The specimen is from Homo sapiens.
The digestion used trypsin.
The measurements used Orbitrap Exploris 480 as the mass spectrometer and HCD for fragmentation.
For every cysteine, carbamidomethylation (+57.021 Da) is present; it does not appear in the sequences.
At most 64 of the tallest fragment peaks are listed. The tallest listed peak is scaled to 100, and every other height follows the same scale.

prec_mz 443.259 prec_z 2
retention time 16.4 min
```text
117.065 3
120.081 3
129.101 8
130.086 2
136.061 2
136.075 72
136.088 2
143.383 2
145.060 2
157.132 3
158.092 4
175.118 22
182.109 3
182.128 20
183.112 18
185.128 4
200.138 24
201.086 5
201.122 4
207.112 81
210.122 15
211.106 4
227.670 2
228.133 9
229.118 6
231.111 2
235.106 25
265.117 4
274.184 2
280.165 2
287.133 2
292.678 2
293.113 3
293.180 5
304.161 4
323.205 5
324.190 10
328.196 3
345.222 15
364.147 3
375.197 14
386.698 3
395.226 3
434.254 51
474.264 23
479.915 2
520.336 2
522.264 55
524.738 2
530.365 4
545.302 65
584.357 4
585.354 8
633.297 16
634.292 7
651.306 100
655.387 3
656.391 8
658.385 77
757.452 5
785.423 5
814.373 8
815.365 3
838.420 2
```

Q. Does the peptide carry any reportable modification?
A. Modifications to report: none.

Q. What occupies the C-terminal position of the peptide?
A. It is arginine (R).

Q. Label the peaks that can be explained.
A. 158.092 y1-NH3, 175.118 y1, 200.138 a2, 210.122 b2-H2O, 211.106 b2-NH3, 228.133 b2, 274.184 y2, 323.205 b3-H2O, 324.190 b3-NH3, 328.196 y3-NH3, 345.222 y3, 395.226 b4-NH3, 434.254 parent-H2O++, 474.264 y4, 545.302 y5, 658.385 y6, 757.452 y7

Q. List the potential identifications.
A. {"QVIAEAVR": "99%"}

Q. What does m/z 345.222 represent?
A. The peak at m/z 345.222 belongs to y3, i.e. the last 3 residues (AVR), charge 1+.

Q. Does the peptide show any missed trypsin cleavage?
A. Count: 0.

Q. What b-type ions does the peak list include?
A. b2.

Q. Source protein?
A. T-complex protein 1 subunit eta (CCT7, Q99832), residues 30 to 37.